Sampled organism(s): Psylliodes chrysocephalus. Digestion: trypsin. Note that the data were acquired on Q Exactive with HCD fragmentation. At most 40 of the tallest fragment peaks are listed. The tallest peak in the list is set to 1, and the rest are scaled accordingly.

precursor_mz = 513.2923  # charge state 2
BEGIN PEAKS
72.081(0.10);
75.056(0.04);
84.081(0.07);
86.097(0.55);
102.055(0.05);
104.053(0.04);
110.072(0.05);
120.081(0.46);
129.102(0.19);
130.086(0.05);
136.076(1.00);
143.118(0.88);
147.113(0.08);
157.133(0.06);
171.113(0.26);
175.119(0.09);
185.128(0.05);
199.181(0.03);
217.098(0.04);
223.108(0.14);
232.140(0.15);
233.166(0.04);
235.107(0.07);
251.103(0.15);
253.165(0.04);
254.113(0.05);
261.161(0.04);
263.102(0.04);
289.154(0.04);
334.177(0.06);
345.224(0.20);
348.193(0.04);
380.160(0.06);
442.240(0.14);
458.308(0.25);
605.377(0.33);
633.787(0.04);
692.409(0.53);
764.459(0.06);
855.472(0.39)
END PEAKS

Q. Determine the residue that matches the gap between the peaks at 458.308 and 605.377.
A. Taking the difference yields 147.069, in agreement with phenylalanine (F), residue mass 147.068.

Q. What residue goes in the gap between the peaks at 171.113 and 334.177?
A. The interval measures 163.064 and matches tyrosine (Y), residue mass 163.063.

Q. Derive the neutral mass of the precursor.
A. That works out to 1024.570 Da: (m/z − 1.00728) × 2.

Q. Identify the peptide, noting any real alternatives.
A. {"GIYSFLIGR": "99%"}

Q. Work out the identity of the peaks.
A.
| m/z | ion |
|---|---|
| 86.10 | imm(L/I) |
| 120.08 | imm(F) |
| 136.08 | imm(Y) |
| 143.12 | a(2) |
| 171.11 | b(2) |
| 175.12 | y(1) |
| 217.10 | internal SF-H2O |
| 223.11 | internal YS-CO |
| 232.14 | y(2) |
| 233.17 | internal FL-CO |
| 235.11 | internal SF |
| 251.10 | internal YS |
| 261.16 | internal FL |
| 334.18 | b(3) |
| 345.22 | y(3) |
| 348.19 | internal SFL |
| 458.31 | y(4) |
| 605.38 | y(5) |
| 692.41 | y(6) |
| 855.47 | y(7) |

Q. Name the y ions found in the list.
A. y1, y2, y3, y4, y5, y6 and y7.

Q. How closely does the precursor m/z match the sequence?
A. Against the calculated m/z of 513.2926, the error is -0.5 ppm.

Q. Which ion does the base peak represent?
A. m/z 136.076 corresponds to imm(Y), i.e. the immonium ion of tyrosine.